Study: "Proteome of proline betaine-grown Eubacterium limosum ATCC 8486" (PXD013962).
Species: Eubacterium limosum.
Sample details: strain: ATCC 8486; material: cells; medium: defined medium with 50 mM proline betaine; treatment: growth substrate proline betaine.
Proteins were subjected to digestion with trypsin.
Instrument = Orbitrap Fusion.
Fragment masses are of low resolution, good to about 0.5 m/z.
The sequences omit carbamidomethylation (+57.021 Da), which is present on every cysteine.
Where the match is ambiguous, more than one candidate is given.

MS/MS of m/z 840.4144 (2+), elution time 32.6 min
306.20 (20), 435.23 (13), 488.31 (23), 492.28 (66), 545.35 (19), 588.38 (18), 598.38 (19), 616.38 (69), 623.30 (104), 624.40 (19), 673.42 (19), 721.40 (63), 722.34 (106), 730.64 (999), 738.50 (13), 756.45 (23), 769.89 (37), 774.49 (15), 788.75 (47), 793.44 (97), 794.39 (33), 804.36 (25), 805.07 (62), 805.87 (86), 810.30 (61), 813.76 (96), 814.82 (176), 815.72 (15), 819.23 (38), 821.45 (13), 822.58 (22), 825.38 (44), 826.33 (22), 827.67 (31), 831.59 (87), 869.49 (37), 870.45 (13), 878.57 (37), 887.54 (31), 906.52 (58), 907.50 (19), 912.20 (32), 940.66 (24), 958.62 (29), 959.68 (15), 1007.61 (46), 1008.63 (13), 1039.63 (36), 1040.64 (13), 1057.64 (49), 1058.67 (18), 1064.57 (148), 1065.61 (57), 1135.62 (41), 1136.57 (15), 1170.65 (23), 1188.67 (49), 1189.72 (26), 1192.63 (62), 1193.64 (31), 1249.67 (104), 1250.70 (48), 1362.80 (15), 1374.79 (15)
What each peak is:
ion	m/z
y2	306.20
y3	435.23
b5	488.31
y4	492.28
b6	545.35
b7-H2O	598.38
b7	616.38
y5	623.30
y5 13C	624.40
b8	673.42
y6	722.34
y15++	730.64
b9-H2O	756.45
y7	793.44
y7 13C	794.39
p-H2O++	831.59
b10-H2O	869.49
b10-H2O 13C	870.45
b10	887.54
y8	906.52
y8 13C	907.50
b11-H2O	940.66
b11	958.62
b11 13C	959.68
y9	1007.61
y9 13C	1008.63
b12-H2O	1039.63
b12	1057.64
b12 13C	1058.67
y10	1064.57
y10 13C	1065.61
y11	1135.62
y11 13C	1136.57
b13-H2O	1170.65
b13	1188.67
b13 13C	1189.72
y12	1192.63
y12 13C	1193.64
y13	1249.67
y13 13C	1250.70
Proposed peptides:
* GYPLGGAGTLAVMGEMR - firm, 99%
Mods: none
Formula: C72H118N20O22S2
Theoretical neutral mass: 1678.8171 Da
Neutral mass: 1678.814 Da
Order not fixed by the main ion series: G1-Y2, P3-L4, M16-R17